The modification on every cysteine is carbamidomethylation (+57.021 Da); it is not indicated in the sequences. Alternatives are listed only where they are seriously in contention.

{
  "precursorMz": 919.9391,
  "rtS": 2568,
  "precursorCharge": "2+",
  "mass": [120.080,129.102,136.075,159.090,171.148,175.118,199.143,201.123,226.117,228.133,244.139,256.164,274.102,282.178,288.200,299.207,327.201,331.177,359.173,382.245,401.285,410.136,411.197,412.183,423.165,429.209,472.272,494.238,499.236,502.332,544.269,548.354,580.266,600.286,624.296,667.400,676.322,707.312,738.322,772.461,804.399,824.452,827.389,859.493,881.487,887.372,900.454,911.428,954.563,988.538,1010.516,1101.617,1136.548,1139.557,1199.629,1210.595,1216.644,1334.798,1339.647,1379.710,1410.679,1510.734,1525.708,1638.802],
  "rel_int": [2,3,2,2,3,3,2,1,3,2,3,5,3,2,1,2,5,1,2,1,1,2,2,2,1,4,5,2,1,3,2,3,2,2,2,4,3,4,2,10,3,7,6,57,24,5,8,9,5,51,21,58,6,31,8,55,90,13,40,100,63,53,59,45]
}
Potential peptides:
1. ANKDAEAEEGFEILFR (99%)
Precursor error: -11.4 ppm
Bond coverage: 11 of 15
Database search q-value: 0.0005
Measured neutral mass: 1837.864 Da
Stretches of unproven order: A1-N2, F11-E12, I13-F15
Identified fragments:
imm F	120.080
y1	175.118
b4-H2O	411.197
b4-NH3	412.183
b4	429.209
y4	548.354
y6	824.452
y14^2	827.389
y7	881.487
p-NH3^2	911.428
y8	1010.516
y9	1139.557
y10	1210.595
y11	1339.647
y12	1410.679
y13	1525.708

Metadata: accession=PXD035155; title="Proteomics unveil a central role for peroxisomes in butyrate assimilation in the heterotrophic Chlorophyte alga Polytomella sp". Sample organism: Polytomella sp. SAG 198.80. Conditions of this sample: strain: SAG 198.80; material: cells; medium: HAP medium with acetate (1 gC/L); time: exponential growth phase. Enzymatic digestion was performed using trypsin. Instrument = Q Exactive HF.